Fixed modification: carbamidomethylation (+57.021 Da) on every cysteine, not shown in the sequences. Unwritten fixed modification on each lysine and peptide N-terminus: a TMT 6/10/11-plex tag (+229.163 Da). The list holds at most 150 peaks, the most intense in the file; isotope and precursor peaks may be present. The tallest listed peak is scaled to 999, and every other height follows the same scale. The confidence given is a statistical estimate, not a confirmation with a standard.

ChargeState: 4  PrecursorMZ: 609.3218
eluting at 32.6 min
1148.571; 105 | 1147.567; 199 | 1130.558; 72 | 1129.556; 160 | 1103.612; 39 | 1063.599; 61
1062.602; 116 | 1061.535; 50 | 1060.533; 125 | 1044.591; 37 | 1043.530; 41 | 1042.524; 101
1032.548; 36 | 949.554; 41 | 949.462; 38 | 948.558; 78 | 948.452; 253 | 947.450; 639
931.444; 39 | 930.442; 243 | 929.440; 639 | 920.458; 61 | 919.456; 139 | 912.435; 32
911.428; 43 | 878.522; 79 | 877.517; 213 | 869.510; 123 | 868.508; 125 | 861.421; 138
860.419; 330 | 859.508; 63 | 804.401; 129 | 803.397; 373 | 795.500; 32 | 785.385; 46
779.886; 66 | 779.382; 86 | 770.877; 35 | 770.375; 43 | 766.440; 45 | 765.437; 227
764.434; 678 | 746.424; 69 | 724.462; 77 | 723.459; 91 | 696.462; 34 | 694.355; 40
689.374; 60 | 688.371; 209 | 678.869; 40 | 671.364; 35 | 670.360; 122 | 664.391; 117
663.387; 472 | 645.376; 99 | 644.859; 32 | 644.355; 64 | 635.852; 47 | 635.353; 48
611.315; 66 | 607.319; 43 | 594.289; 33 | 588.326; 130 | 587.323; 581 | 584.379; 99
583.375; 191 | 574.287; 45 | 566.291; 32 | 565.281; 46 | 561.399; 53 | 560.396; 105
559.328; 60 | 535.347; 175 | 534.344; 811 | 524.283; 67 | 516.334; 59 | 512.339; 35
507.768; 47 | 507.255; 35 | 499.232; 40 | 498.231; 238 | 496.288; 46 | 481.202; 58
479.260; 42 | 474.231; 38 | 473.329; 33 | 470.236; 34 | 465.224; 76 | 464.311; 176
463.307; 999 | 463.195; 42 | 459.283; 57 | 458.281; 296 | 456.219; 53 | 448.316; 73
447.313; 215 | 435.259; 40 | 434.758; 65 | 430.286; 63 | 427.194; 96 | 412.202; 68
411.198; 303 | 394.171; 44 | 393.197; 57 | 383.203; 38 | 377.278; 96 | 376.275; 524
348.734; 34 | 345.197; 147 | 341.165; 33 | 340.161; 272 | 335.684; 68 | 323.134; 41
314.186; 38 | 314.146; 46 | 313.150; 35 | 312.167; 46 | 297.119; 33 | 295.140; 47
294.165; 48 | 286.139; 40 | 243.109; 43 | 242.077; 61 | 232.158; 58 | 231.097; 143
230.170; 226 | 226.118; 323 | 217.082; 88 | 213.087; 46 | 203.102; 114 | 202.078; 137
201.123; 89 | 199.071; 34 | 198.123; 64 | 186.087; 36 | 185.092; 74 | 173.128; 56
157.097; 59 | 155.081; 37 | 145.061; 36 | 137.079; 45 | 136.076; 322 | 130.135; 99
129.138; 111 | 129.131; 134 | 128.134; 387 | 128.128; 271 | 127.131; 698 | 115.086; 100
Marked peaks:
376.275 → y1 +K
463.307 → y2 +S
232.158 → y2++
534.344 → y3 +A
663.387 → y4 +E
764.434 → y5 +T
877.517 → y6 +L
948.558 → y7 +A
1062.602 → y8 +N
644.355 → y10++ +PQ
345.197 → b1 +D
458.281 → b2 +I
587.323 → b3 +E
688.371 → b4 +T
803.397 → b5 +D
860.419 → b6 +G
947.450 → b7 +S
1060.533 → b8 +I
1147.567 → b9 +S
516.334 → y3-H2O
645.376 → y4-H2O
746.424 → y5-H2O
859.508 → y6-H2O
1044.591 → y8-H2O
635.353 → y10-H2O++
678.869 → y11-H2O++
670.360 → b4-H2O
785.385 → b5-H2O
929.440 → b7-H2O
1042.524 → b8-H2O
1129.556 → b9-H2O
430.286 → a2
559.328 → a3
919.456 → a7
145.061 → int(GS)
157.097 → int(SP-CO)
173.128 → int(SI-CO)
185.092 → int(SP)
186.087 → int(NA)
198.123 → int(PQ-CO)
199.071 → int(TD-H2O)
201.123 → int(SI)
203.102 → int(ET-CO)
213.087 → int(ET-H2O)
217.082 → int(TD)
226.118 → int(PQ)
231.097 → int(ET)
243.109 → int(QN)
295.140 → int(SPQ-H2O)
313.150 → int(SPQ)
314.146 → int(QNA)
340.161 → int(PQN)
411.198 → int(PQNA)
427.194 → int(SPQN)
524.283 → int(PQNAL)
230.170 → cleaved tag
127.131 → tag reporter
128.128 → tag reporter
128.134 → tag reporter
129.131 → tag reporter
129.138 → tag reporter
130.135 → tag reporter
341.165 → int(PQN) 13C
377.278 → y1 13C
412.202 → int(PQNA) 13C
459.283 → b2 13C
464.311 → y2 13C
535.347 → y3 13C
588.326 → b3 13C
635.852 → y10-H2O++ 13C
644.859 → y10++ 13C
664.391 → y4 13C
671.364 → b4-H2O 13C
689.374 → b4 13C
765.437 → y5 13C
766.440 → y5 13C2
804.401 → b5 13C
861.421 → b6 13C
878.522 → y6 13C
920.458 → a7 13C
930.442 → b7-H2O 13C
931.444 → b7-H2O 13C2
948.452 → b7 13C
949.462 → b7 13C2
949.554 → y7 13C
1043.530 → b8-H2O 13C
1061.535 → b8 13C
1063.599 → y8 13C
1130.558 → b9-H2O 13C
1148.571 → b9 13C
Proposed peptide: DIETDGSISPQNALTEASK (0.99)
Mods: only the fixed ones
Molecular formula: C97[13C]8H174N24[15N]2O39
Monoisotopic mass: 2433.2641 Da
Error: -2.4 ppm
Share of listed intensity explained: 79%
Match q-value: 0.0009
Stretches of unproven order: P10-Q11

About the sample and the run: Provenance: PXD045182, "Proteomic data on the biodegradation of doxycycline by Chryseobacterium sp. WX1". Taxon: Chryseobacterium sp. P567. Experimental condition: strain: WX1; material: cells; time: 24 h; medium: doxycycline degradation medium. Cleaved with trypsin. Acquisition: HCD on Orbitrap Exploris 480.